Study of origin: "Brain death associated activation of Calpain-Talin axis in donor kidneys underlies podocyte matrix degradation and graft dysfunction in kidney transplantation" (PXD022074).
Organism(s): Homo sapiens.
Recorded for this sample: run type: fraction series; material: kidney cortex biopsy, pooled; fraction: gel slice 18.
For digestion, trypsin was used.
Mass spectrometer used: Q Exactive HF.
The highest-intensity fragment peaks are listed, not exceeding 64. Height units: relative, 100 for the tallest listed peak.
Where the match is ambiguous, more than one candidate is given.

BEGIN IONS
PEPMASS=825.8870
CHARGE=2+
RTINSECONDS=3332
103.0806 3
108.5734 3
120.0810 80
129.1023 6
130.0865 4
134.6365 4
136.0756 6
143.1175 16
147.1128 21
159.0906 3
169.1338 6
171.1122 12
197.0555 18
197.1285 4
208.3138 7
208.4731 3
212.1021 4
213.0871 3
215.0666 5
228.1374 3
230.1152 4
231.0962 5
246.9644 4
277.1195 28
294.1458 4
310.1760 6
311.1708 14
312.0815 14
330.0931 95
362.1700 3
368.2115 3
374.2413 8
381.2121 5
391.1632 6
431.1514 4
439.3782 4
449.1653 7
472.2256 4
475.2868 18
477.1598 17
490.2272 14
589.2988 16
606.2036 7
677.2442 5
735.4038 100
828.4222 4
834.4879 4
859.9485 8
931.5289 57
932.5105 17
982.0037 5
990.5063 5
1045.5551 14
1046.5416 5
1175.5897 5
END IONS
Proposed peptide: [+42.0106]-DGDFENPVPYTGAVK
Conf.: good, 85%
Next best: another sequence or form (speculative, 15%)
Explained intensity: 83%
Cleavages seen: 9 of 14
Protein's organism: Homo sapiens
Observed mass: 1649.759 Da
Residues whose order the peaks leave open: D1-G2, P7-V8, P9-Y10, G12-V14
Ion assignments: y(1) +K 147.1128, y(4) +GAV 374.2413, y(5) +T 475.2868, y(7) +PY 735.4038, y(7)++ 368.2115, y(9) +PV 931.5289, y(10) +N 1045.5551, b(2) +[+42.0106]-DG 215.0666, b(3) +D 330.0931, b(4) +F 477.1598, b(5) +E 606.2036, y(1)-H2O 129.1023, y(1)-NH3 130.0865, b(2)-H2O 197.0555, b(3)-H2O 312.0815, a(4) 449.1653, internal-AV-CO 143.1175, internal-PV-CO 169.1338, internal-AV 171.1122, internal-PV 197.1285, internal-NP 212.1021, internal-TGA 230.1152, internal-FE 277.1195, internal-NPV 311.1708, internal-PYT 362.1700, internal-FEN 391.1632, internal-PYTGA 490.2272, internal-PYTGAV 589.2988, imm. F 120.0810, imm. Y 136.0756